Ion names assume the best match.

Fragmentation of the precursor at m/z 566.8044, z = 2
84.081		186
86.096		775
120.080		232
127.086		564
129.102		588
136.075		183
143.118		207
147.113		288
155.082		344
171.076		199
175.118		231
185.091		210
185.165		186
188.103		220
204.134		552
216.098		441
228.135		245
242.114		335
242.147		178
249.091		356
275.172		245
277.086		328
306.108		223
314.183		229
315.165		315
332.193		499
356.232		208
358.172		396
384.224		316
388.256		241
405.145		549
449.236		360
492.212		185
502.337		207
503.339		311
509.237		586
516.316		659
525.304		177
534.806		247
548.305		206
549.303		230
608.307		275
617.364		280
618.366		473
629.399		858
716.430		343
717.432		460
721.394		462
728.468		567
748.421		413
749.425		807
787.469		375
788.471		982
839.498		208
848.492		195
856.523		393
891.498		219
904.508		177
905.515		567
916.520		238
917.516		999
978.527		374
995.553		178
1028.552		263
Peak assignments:
y(7) 629.40
Imm-L/I 86.10
y(6) 516.32
y(1)-H2O 129.10
y(8) 728.47
y(2) 204.13
b(3) 405.15
y(9) 856.52
a(2) 249.09
b(2) 277.09
y(1) 147.11
precursor-CH4SO^2+ 534.81
y(3) 275.17
y(4) 388.26
y(9)-NH3 839.50
Imm-K-NH3 84.08
Possible peptides:
- M(ox)EQVLGALAGK (near certain)
Share of listed intensity explained: 30%
Cleavages seen: 8 of 10
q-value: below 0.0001
Organism: Toxoplasma gondii
Residues whose order the peaks leave open: M1-E2, G6-A7

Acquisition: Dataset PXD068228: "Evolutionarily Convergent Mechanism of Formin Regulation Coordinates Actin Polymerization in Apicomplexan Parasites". The specimen is from Toxoplasma gondii ME49. Sample details: strain: ME49; extract: in-gel tryptic digest. Proteins were subjected to digestion with trypsin. Tandem mass spectra were obtained on Orbitrap Eclipse.